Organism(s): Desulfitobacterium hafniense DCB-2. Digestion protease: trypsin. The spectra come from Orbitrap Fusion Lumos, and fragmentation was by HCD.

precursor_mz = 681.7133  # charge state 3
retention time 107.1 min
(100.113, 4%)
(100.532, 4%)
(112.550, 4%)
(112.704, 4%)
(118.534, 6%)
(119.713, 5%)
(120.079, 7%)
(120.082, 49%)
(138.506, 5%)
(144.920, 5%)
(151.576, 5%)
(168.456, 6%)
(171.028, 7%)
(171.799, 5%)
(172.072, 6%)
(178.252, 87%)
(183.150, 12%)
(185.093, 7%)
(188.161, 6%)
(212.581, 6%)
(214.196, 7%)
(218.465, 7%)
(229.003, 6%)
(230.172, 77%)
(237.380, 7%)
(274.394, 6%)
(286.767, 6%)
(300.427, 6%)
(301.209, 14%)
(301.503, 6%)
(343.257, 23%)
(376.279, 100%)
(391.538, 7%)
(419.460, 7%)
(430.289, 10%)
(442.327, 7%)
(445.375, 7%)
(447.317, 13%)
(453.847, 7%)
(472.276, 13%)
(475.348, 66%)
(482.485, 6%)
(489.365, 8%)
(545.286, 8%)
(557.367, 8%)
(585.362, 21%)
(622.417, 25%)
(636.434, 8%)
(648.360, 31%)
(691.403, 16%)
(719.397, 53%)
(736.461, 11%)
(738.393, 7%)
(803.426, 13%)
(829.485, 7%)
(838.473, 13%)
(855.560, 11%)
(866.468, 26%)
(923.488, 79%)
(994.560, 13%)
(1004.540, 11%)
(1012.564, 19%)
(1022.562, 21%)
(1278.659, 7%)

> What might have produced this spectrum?
1) [+229.1629]-ISW[+31.9898]AFGVNGNNFVK[+229.1629] (prob. 90%)

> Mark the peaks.
| m/z | ion |
|---|---|
| 376.279 | y1 |
| 923.488 | b6 |
| 230.172 | intact tag |
| 475.348 | y2 |
| 719.397 | b4 |
| 120.082 | imm(F) |
| 648.360 | b3 |
| 866.468 | b5 |
| 622.417 | y3 |
| 343.257 | b1 |
| 1022.562 | b7 |
| 691.403 | a4 |
| 838.473 | a5 |
| 994.560 | a7 |
| 736.461 | y4 |
| 1004.540 | b7-H2O |
| 430.289 | b2 |
| 172.072 | internal NG |

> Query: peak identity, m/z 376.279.
m/z 376.279, ion y1, the last residue (K), charge 1+.

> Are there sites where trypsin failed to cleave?
The peptide contains none.

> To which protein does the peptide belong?
dTDP-4-dehydrorhamnose reductase (Dhaf_4467, B8FVR8), residues 148 to 161.